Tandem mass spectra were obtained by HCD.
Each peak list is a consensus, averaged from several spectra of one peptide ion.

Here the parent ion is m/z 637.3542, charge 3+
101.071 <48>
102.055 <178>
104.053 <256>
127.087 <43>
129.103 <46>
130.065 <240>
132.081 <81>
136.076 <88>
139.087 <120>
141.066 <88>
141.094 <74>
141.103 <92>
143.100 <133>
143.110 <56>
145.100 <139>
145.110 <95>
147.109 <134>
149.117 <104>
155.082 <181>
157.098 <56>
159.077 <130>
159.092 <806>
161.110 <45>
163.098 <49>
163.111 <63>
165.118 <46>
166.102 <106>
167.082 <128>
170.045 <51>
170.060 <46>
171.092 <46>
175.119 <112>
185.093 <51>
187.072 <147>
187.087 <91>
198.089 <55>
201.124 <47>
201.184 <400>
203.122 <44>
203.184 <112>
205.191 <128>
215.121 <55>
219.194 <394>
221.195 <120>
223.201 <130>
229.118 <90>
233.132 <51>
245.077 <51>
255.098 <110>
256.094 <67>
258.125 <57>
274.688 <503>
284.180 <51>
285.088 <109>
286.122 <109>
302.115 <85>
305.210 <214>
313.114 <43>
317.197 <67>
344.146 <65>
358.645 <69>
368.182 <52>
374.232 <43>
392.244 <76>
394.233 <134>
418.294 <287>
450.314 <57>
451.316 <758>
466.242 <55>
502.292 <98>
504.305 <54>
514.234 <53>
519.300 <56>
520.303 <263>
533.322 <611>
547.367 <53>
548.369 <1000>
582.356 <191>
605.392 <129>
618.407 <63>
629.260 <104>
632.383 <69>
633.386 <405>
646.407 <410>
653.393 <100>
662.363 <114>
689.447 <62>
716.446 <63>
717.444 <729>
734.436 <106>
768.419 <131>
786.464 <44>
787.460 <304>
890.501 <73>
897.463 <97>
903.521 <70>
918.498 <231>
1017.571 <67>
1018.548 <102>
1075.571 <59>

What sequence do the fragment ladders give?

Converting the precursor at m/z 637.3542 (3+) to neutral mass gives 1909.041 Da.

y series read C-terminus first; origin at water plus a proton (19.018):
y1 451.316: +432.298 = K(+304.21)
y2 548.369: +97.053 = P
y 734.436: +186.067 = a gap, perhaps W, or A + D, or E + G
Interval from the last y ion to the full peptide (MH+): 1175.61 = a gap (residues unknown)

In the b series, reading runs from the N-terminus and begins at a proton (1.007):
b1 418.294: +417.287 = L/I with the terminal +304.21
b2 533.322: +115.028 = D
b3 646.407: +113.085 = L/I
b4 717.444: +71.037 = A
b5 903.521: +186.077 = W
b6 1018.548: +115.027 = D
b7 1075.571: +57.023 = G

b 1075.571 plus y 734.436 differs from the neutral mass plus two protons by 101.05 = T

Reading, N- to C-terminus: (itraq8)-LDLAWDGT[186.067 Da]PK(itraq8) (unresolved stretches are given as masses). L stands for leucine or isoleucine, which have the same mass.

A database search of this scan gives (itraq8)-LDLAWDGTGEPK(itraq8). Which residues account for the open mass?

186.067: GE, 186.064 by calculation
The whole peptide comes to 1909.041 Da, against 1909.041 measured.

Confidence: secure
Peak identities:
451.32 y1
548.37 y2
274.69 y2(2+)
734.44 y4
418.29 b1
533.32 b2
646.41 b3
717.44 b4
903.52 b5
1018.55 b6
1075.57 b7
618.41 a3
689.45 a4
102.06 imm E
159.09 imm W
305.21 cleaved tag